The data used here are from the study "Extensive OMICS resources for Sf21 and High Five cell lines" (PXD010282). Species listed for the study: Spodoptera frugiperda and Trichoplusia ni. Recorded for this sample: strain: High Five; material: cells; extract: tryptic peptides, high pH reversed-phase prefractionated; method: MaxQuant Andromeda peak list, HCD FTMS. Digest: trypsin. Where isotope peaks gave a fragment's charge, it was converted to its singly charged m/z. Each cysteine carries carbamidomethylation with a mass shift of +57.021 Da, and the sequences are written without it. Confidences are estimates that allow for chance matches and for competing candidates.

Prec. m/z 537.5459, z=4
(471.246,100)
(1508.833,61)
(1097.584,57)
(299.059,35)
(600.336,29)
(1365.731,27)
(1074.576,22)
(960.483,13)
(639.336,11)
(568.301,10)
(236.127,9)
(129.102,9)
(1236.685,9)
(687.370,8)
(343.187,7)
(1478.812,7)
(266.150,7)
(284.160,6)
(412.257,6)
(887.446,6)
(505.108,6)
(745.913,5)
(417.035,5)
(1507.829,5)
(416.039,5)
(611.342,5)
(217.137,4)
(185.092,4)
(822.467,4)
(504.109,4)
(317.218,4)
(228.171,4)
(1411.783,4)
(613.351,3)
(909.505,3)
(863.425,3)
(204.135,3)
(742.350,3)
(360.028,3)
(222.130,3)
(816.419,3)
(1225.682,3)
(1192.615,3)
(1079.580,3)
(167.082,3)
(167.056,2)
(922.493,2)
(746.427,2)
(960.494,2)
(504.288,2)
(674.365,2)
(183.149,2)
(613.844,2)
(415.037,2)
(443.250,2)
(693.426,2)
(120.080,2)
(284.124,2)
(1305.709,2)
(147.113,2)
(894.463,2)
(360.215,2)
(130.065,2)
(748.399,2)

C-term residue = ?
That is lysine (K).

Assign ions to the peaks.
{"y1-H2O+": 129.102, "y1+": 147.113, "int PS-H2O": 167.082, "int PS": 185.092, "y2+": 204.135, "int VK": 228.171, "b3++": 236.127, "int PAP": 266.150, "int PGE": 284.124, "int PSV": 284.160, "y3+": 317.218, "b2+": 343.187, "int PSVK": 412.257, "a3+": 443.250, "b3+": 471.246, "b4+": 568.301, "y6+": 600.336, "a5+": 611.342, "y12++": 613.351, "b5+": 639.336, "y7+": 687.370, "y15-H2O++": 745.913, "y8+": 816.419, "y9+": 887.446, "b8+": 922.493, "y11-H2O+": 1079.580, "y11+": 1097.584, "y12+": 1225.682, "y14+": 1411.783, "y15+": 1508.833}

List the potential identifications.
RWQPAPSVKPIAESPGELGK
Chance of being right: 0.99
Also possible: none in contention

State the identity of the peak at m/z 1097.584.
The peak at m/z 1097.584 is assigned to y11+, which represents the last 11 residues (PIAESPGELGK), charge 1+.

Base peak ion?
That's b3+ at m/z 471.246, in other words the first 3 residues (RWQ), charge 1+.